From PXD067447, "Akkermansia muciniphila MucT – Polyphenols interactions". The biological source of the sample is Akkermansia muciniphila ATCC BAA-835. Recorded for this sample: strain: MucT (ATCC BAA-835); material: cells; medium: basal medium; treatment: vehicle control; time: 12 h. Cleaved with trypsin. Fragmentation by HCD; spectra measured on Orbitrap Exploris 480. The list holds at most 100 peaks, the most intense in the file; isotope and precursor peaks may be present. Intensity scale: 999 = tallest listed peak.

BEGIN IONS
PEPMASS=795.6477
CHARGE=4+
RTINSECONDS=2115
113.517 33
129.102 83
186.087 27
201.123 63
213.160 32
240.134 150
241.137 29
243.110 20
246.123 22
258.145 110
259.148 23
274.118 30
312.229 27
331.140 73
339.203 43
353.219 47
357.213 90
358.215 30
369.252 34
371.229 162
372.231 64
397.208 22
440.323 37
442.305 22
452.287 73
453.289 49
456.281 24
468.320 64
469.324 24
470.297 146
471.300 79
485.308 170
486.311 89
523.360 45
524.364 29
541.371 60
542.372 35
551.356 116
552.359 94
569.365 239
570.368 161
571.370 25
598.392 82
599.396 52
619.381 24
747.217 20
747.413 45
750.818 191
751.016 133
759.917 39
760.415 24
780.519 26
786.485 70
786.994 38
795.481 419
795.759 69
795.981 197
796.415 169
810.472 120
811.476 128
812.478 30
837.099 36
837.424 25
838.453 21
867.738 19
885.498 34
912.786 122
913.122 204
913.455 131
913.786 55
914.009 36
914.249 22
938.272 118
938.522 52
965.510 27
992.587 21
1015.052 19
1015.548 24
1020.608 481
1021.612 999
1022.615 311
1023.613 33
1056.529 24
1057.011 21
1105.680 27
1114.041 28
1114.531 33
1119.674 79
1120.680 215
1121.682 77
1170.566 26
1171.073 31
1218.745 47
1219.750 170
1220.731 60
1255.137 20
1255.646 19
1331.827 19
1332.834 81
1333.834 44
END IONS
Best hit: SWGIPAEVIDC[Propionamide]GGFKTRFPEESQASVAAR
P(correct): 0.35
Also possible: anything else, probability 0.65
Identified fragments: 1056.529 y19^2 | 1114.041 y20^2 | 1170.566 y21^2 | 912.786 y25^3 | 274.118 b2 | 331.140 b3 | 246.123 a2 | 913.122 y25^3+i | 913.455 y25^3+2i | 913.786 y25^3+3i | 1171.073 y21^2+i